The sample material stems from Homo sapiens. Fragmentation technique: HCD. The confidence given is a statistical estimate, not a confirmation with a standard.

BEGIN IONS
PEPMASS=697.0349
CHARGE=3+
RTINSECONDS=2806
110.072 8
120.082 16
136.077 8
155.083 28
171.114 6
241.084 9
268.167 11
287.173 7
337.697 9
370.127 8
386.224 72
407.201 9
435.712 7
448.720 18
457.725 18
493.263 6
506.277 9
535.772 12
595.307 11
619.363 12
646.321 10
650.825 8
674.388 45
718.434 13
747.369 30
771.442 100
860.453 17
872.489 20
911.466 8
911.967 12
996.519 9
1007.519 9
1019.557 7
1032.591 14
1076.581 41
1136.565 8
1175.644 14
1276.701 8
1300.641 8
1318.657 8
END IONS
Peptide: PGLSYASHTVGFTPPTSLTR, 99%
PTMs: none; Molecular formula: C94H145N25O29; Precursor mass error: +9.0 ppm; Intensity explained: 75%; Backbone bonds with an ion: 10 of 19; Precursor neutral mass: 2088.083 Da; Residues whose order the peaks leave open: S4-H8, P15-R20
Annotated peaks: 110.072 [imm(H)], 120.082 [imm(F)], 136.077 [imm(Y)], 155.083 [b(2)], 171.114 [internal-GL], 268.167 [b(3)], 337.697 [y(6)^2+], 386.224 [y(7)^2+], 407.201 [b(8)^2+], 448.720 [b(9)-H2O^2+], 457.725 [b(9)^2+], 535.772 [b(11)^2+], 650.825 [b(13)-H2O^2+], 674.388 [y(6)], 771.442 [y(7)], 872.489 [y(8)], 911.466 [y(17)^2+], 911.967 [y(17)^2+ isotope], 996.519 [y(19)^2+], 1019.557 [y(9)], 1076.581 [y(10)], 1175.644 [y(11)], 1276.701 [y(12)], 1300.641 [b(13)-H2O], 1318.657 [b(13)]